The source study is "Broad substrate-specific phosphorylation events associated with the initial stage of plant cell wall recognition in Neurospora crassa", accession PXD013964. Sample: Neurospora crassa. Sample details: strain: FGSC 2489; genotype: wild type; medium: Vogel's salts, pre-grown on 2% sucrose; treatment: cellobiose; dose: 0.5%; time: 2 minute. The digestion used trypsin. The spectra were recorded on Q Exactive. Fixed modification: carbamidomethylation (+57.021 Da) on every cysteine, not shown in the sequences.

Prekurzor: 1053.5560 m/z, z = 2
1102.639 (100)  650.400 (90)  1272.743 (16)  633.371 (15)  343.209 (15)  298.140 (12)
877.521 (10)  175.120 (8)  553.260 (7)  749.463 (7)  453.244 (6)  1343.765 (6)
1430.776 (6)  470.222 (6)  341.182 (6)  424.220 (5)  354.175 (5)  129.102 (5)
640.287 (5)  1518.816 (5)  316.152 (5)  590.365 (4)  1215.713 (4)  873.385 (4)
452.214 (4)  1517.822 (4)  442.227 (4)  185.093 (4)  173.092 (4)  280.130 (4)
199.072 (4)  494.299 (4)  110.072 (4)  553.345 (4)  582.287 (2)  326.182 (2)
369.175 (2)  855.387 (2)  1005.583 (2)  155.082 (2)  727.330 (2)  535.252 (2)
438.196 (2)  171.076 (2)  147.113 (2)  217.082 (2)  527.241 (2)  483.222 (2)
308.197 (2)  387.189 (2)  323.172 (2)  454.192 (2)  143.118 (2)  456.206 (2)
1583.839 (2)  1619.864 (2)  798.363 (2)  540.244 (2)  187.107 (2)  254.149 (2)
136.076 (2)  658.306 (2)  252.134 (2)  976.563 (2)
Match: ESVATTSSAGLPGAGAVPPLPAR
Conf.: confident, 99%
PTMs: none
Elemental formula: C91H152N26O31
Calculated mass: 2105.1117 Da
From protein: Uncharacterized protein (NCU09222, Q7S3A0)
Species: Neurospora crassa
Residues the ladder does not order: E1-S2, G13-A14, G15-A16, P19-L20, P21-A22
Ions assigned: y12 = 1102.639 | y6 = 650.400 | y14 = 1272.743 | y6-NH3 = 633.371 | y3 = 343.209 | b3-H2O = 298.140 | y9 = 877.521 | y1 = 175.120 | y7 = 749.463 | int PGAGAV = 453.244 | y15 = 1343.765 | b5-H2O = 470.222 | int PGAGA = 354.175 | y17 isotope = 1518.816 | b3 = 316.152 | y13 = 1215.713 | b10-H2O = 873.385 | y17 = 1517.822 | int AT = 173.092 | b2-H2O = 199.072 | y5 = 553.345 | y3-NH3 = 326.182 | b4-H2O = 369.175 | y11 = 1005.583 | int PG = 155.082 | b2 = 217.082 | int PPL = 308.197 | b4 = 387.189 | int SV = 187.107 | b7-H2O = 658.306